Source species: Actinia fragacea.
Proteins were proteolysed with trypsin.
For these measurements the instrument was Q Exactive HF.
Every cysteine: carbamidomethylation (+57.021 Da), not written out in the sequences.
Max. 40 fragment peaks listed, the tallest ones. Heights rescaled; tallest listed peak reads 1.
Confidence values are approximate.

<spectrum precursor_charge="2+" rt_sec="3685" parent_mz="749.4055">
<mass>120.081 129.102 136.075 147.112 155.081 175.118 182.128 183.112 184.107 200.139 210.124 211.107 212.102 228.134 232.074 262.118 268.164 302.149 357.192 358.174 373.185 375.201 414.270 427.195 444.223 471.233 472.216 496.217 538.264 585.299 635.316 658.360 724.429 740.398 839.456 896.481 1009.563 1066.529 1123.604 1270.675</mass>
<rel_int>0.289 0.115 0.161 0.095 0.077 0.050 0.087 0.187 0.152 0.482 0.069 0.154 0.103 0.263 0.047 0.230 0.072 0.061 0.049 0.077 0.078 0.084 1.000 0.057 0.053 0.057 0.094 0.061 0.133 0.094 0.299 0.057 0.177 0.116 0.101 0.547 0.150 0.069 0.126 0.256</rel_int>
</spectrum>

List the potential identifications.
  QVFNLGDGGPVPGLK	0.99

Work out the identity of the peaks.
ion	m/z
y4	414.27
y10	896.48
a2	200.14
immonium F	120.08
b2	228.13
y13	1270.68
FN internal	262.12
y8	724.43
b2-17	211.11
y11	1009.56
y12	1123.60
parent-18^2	740.40
y1-18	129.10
GGP internal	212.10
y9	839.46
y1	147.11
b5-17	585.30
b4-17	472.22
b3	375.20
GP internal	155.08
b3-17	358.17
PGL internal	268.16
b2-18	210.12
b11-18	1066.53
b4-18	471.23
b3-18	357.19